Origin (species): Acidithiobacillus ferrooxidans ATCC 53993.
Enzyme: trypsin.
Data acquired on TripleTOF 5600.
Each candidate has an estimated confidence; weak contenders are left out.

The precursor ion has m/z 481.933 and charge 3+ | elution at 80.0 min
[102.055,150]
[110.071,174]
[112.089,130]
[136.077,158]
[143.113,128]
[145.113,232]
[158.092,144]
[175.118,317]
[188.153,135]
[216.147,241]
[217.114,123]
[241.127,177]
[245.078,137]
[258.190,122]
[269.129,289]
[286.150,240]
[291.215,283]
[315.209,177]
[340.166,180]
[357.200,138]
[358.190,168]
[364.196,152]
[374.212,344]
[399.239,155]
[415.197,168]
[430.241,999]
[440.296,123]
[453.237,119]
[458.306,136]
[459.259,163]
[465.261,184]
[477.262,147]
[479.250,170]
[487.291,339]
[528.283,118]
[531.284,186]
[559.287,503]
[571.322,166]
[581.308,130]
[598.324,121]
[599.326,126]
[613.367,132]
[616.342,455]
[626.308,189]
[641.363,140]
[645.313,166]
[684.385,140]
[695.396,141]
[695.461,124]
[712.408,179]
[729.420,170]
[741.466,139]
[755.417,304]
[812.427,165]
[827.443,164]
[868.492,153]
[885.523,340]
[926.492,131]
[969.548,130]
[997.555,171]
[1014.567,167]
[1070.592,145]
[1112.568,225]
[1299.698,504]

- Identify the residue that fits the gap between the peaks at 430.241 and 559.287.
  The gap comes to 129.046. The residue that fits is glutamate (E), residue mass 129.043.

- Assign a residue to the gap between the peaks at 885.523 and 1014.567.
  That is a gap of 129.044, so it matches glutamate (E) (residue mass 129.043).

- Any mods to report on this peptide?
  Yes. On the peptide: an iTRAQ 4-plex tag on the N-terminus.

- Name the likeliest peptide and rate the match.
  (itraq4)-AVDELRELAQR (99%)

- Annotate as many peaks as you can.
  b3 430.241, b4 559.287, y5 616.342, y3 374.212, y7 885.523, y4 487.291, y1 175.118, y6-NH3 755.417, b1 216.147, y2-NH3 286.150, y9-NH3 1112.568, a4 531.284, b2 315.209, y8-NH3 997.555, y8 1014.567, b9²⁺ 571.322, y7-NH3 868.492, imm. E 102.055, b8 1070.592, y1-NH3 158.092, int. DE 245.078, a1 188.153, y5-NH3 599.326, y5-H2O 598.324